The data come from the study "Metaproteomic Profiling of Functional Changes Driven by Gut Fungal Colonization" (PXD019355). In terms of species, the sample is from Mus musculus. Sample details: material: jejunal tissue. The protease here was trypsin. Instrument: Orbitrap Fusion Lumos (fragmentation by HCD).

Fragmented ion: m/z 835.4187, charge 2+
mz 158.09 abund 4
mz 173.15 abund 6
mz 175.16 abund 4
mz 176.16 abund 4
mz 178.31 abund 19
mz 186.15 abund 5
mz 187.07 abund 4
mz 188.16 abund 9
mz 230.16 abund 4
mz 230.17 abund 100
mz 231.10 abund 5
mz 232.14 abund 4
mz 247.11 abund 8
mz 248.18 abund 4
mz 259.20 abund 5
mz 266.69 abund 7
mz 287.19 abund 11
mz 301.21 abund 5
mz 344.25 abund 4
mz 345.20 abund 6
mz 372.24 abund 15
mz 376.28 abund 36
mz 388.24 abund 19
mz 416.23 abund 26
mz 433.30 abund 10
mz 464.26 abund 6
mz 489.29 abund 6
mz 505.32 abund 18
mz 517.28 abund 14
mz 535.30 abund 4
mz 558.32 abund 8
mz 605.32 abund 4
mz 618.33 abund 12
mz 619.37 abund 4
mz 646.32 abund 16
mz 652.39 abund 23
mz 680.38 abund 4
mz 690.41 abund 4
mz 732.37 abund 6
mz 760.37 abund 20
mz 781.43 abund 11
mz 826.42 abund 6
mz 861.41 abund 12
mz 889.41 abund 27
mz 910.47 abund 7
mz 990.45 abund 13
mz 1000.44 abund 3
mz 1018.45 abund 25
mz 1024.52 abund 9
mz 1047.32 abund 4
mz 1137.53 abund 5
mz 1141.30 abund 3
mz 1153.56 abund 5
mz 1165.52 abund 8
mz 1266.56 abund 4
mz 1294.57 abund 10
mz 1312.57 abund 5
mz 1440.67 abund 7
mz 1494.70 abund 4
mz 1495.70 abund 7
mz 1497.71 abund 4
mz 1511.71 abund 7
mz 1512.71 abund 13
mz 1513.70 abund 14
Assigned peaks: 376.28 = y1 | 505.32 = y2 | 652.39 = y3 | 781.43 = y4 | 910.47 = y5 | 1024.52 = y6 | 1153.56 = y7 | 287.19 = b1 | 416.23 = b2 | 517.28 = b3 | 646.32 = b4 | 760.37 = b5 | 889.41 = b6 | 1018.45 = b7 | 1165.52 = b8 | 1294.57 = b9 | 1000.44 = b7-H2O | 259.20 = a1 | 388.24 = a2 | 489.29 = a3 | 618.33 = a4 | 732.37 = a5 | 861.41 = a6 | 990.45 = a7 | 1137.53 = a8 | 1266.56 = a9 | 826.42 = parent-H2O++ | 231.10 = internal ET | 230.17 = tag ion
Sequences that fit:
#1 [TMT6plex]-GETENEEFEK[TMT6plex] (99%)
Modified residues: a TMT 6/10/11-plex tag on the N-terminus and a TMT 6/10/11-plex tag on K10; Calculated monoisotopic mass: 1668.8248 Da; Error: -1.2 ppm; Taxon: Mus musculus; Neutral mass: 1668.823 Da; Stretches of unproven order: none